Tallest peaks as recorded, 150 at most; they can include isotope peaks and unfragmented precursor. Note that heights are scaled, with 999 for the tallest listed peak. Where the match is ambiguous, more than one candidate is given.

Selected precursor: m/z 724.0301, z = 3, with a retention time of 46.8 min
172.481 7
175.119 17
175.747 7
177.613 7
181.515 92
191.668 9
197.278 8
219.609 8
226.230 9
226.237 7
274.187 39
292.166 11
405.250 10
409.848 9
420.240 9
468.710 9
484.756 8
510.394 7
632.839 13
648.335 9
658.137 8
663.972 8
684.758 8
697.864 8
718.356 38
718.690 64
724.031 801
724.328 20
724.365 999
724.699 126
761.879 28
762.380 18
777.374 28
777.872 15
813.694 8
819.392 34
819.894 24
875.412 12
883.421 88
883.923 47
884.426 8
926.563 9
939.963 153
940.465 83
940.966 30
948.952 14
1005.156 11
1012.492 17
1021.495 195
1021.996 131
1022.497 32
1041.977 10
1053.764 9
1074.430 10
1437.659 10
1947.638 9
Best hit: KYIQDAIREFEGTSEEVR, 0.99
Modified residues: none
Theoretical neutral mass: 2169.0702 Da
Backbone bonds with an ion: 9 of 17
Precursor neutral mass: 2169.068 Da
Annotated peaks: {"175.119": "y_1", "274.187": "y_2", "777.374": "y_7", "761.879": "y_13++", "819.392": "y_14++", "883.421": "y_15++", "939.963": "y_16++", "1021.495": "y_17++", "292.166": "b_2", "405.250": "b_3", "648.335": "b_5", "632.839": "b_10++", "948.952": "b_16++", "1012.492": "y_17-H2O++", "718.356": "prec-NH3+++", "724.031": "prec+++", "718.690": "prec-NH3+++ 13C", "724.365": "prec+++ 13C", "724.699": "prec+++ 13C2", "762.380": "y_13++ 13C", "819.894": "y_14++ 13C", "883.923": "y_15++ 13C", "884.426": "y_15++ 13C2", "940.465": "y_16++ 13C", "940.966": "y_16++ 13C2", "1021.996": "y_17++ 13C", "1022.497": "y_17++ 13C2"}

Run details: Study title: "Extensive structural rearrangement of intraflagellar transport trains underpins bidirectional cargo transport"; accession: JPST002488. Organism of origin: Chlamydomonas reinhardtii. Sample conditions: strain: CC-4422 (dhc1b-3, mt+); genotype: dhc1b-3 temperature-sensitive dynein-2 heavy chain mutant; material: cilia; treatment: 34 °C for 10 hours, in situ DSSO cross-linking; medium: Tris-acetate-phosphate (TAP); extract: DSSO cross-linked peptides, size exclusion chromatography fraction; fraction: SEC C4. The protein sample was treated with trypsin for digestion. MS/MS acquired on Orbitrap Eclipse.